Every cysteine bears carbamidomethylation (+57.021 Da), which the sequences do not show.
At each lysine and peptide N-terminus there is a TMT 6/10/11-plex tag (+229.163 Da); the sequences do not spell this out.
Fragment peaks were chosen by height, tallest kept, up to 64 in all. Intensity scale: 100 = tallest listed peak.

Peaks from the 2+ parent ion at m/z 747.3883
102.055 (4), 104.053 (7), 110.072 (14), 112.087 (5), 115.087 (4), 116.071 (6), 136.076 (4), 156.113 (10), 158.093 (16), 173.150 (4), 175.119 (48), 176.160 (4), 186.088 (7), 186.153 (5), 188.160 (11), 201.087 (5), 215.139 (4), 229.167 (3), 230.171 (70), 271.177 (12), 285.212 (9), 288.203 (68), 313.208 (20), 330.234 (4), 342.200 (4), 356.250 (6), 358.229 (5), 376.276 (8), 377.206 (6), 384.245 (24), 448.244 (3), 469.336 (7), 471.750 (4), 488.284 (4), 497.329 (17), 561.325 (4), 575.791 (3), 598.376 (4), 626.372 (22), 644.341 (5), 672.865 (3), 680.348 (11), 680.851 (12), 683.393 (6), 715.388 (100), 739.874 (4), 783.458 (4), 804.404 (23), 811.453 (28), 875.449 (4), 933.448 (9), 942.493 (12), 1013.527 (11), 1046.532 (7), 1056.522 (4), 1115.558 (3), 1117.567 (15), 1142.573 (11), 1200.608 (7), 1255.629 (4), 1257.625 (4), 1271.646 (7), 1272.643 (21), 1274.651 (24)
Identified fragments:
175.119,y1
288.203,y2
488.284,y4
804.404,y7
933.448,y8
1046.532,y9
1117.567,y10
377.206,b1
448.244,b2
561.325,b3
875.449,b6
158.093,y1-17
271.177,y2-17
384.245,b2-64
497.329,b3-64
626.372,b4-64
683.393,b5-64
811.453,b6-64
942.493,b7-64
1013.527,b8-64
1142.573,b9-64
715.388,prec-64^2+
102.055,imm E
104.053,imm M
112.087,imm R-17
230.171,cleaved tag
Assignment: M(+15.99)ALEGQMAELR (very strong)
PTMs: oxidation on M1
Calculated mass: 1492.7581 Da
Precursor mass error: +2.7 ppm
Bonds covered: 8 of 10
Taxon: Mus musculus
Neutral mass: 1492.762 Da
Order not fixed by the main ion series: G5-Q6, A8-E9

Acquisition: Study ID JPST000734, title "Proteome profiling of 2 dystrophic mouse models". Species sampled: Mus musculus. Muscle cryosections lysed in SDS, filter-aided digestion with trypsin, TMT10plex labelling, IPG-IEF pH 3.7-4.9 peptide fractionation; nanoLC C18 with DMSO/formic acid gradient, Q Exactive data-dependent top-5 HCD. The sample: strain: C57BL/6 background; material: tibialis anterior muscle; health: mixed: healthy and Duchenne muscular dystrophy models; multiplexed genotypes: wild type, mdx, mdx52 (3 mice each); fraction: IEF fraction 48. The proteins were cleaved with trypsin. Recorded with HCD fragmentation (instrument: Q Exactive).